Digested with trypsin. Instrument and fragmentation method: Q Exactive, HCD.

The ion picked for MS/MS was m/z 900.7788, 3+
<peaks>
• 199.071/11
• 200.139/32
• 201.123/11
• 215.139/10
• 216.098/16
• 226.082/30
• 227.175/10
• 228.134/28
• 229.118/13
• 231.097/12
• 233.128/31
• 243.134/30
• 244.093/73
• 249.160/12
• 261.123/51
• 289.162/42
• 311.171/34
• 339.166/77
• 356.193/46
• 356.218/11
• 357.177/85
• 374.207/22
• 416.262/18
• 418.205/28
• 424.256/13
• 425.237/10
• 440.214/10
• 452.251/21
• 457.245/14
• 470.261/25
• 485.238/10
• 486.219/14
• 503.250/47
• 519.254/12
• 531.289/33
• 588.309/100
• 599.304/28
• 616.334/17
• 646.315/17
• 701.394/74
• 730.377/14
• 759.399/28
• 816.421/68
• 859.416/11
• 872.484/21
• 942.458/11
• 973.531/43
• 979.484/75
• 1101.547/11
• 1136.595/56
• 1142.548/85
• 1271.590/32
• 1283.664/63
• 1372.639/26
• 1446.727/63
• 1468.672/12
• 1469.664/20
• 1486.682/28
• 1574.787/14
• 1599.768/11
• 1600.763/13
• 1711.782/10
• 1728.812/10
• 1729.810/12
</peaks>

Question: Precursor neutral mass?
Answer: 2699.315 Da, found by subtracting 1.00728 from the m/z and multiplying the difference by 3.

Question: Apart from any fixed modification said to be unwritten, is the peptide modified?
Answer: The answer is no.

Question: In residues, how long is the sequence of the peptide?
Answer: Residues: 22.

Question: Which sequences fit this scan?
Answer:
1) ENLLEPYIELNTEYYDLGLENR, confident

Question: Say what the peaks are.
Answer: 201.12 = int DL-28 | 215.14 = int LE-28 | 216.10 = a2 | 226.08 = b2-18 | 227.18 = int LL | 229.12 = int DL | 231.10 = int TE | 233.13 = int PY-28 | 243.13 = int LE | 244.09 = b2 | 261.12 = int PY | 289.16 = y2 | 339.17 = b3-18 | 356.22 = int LLE | 357.18 = b3 | 374.21 = int PYI | 418.21 = y3 | 452.25 = b4-18 | 470.26 = b4 | 503.25 = int LEPY | 531.29 = y4 | 588.31 = y5 | 599.30 = b5 | 616.33 = int PYIEL | 701.39 = y6 | 730.38 = int PYIELN | 816.42 = y7 | 859.42 = b7 | 979.48 = y8 | 1101.55 = b9 | 1142.55 = y9 | 1271.59 = y10 | 1372.64 = y11 | 1468.67 = y12-18 | 1469.66 = y12-17 | 1486.68 = y12 | 1599.77 = y13 | 1600.76 = y13 13C | 1711.78 = y14-17 | 1728.81 = y14 | 1729.81 = y14 13C
Probably co-isolated: NLQYFYTLIDDAVAR (2+), giving 228.13 = b2 | 356.19 = b3 | 416.26 = y4 | 519.25 = b4 | 646.32 = y6 | 759.40 = y7 | 872.48 = y8 | 973.53 = y9 | 1136.60 = y10 | 1283.66 = y11 | 1446.73 = y12 | 1574.79 = y13